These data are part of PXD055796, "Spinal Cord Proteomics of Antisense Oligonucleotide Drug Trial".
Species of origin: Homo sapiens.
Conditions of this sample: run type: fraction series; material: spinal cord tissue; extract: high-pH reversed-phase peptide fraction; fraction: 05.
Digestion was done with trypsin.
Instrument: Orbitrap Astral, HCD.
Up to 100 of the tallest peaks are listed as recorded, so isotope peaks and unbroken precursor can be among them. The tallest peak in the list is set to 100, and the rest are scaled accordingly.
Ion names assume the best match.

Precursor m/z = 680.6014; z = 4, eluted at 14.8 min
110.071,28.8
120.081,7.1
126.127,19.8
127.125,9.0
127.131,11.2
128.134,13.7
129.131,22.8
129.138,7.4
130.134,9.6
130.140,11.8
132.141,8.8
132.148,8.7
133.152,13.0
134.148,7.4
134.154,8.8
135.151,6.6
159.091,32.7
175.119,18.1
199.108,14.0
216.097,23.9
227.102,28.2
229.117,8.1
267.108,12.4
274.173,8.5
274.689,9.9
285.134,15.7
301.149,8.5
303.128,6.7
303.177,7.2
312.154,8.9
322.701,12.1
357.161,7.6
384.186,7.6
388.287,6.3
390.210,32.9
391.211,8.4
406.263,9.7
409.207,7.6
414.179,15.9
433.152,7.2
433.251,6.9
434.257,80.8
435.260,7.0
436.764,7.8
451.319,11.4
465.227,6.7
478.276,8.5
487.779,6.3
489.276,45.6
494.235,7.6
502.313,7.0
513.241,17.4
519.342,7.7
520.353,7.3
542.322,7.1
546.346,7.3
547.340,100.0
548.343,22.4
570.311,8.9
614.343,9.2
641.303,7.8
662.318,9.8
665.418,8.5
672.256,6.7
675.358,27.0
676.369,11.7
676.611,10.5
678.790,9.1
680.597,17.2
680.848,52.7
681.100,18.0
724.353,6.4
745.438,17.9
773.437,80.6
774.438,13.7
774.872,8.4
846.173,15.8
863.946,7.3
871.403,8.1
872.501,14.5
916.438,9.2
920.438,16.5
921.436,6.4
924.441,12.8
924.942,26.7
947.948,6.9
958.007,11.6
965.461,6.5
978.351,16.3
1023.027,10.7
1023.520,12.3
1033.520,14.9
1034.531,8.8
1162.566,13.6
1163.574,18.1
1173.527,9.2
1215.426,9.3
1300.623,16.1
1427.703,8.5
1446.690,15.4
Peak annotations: 175.119 -> y1, 303.177 -> y2, 390.210 -> y3, 489.276 -> y4, 675.358 -> y5, 920.438 -> y7, 1033.520 -> y8, 1162.566 -> y9, 1446.690 -> y11, 924.441 -> y15++, 434.257 -> b1, 547.340 -> b2, 773.437 -> b4, 872.501 -> b5, 1023.027 -> b15++, 641.303 -> y10-H2O++, 965.461 -> y16-NH3++, 406.263 -> a1, 519.342 -> a2, 745.438 -> a4, 680.597 -> precursor++++, 199.108 -> PE-CO internal, 216.097 -> TN internal, 227.102 -> PE internal, 229.117 -> EV internal, 267.108 -> HE internal, 285.134 -> FH internal, 301.149 -> NSV internal, 303.128 -> TNS internal, 414.179 -> FHE internal, 494.235 -> HEIN internal, 513.241 -> VFHE internal, 110.071 -> immonium H, 120.081 -> immonium F, 159.091 -> immonium W, 126.127 -> reporter, 127.125 -> reporter, 127.131 -> reporter, 128.134 -> reporter, 129.131 -> reporter, 129.138 -> reporter, 130.134 -> reporter, 130.140 -> reporter, 132.141 -> reporter, 132.148 -> reporter, 133.152 -> reporter, 134.148 -> reporter, 134.154 -> reporter, 135.151 -> reporter, 391.211 -> y3 isotope, 435.260 -> b1 isotope, 548.343 -> b2 isotope, 680.848 -> precursor++++ isotope, 681.100 -> precursor++++ 2nd isotope, 774.438 -> b4 isotope, 921.436 -> y7 isotope, 924.942 -> y15++ isotope, 1023.520 -> b15++ isotope, 1034.531 -> y8 isotope, 1163.574 -> y9 isotope
Candidates, best first:
  (+304.21)-ELPEVTNSVFHEINMWVSQR (confidence 0.99)
Mods: a TMTpro tag on the N-terminus
Formula: C115[13C]7H188N30[15N]2O36S
Theoretical neutral mass: 2718.3760 Da
Error: +0.2 ppm
Explained intensity: 76%
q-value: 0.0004
Taxon: Homo sapiens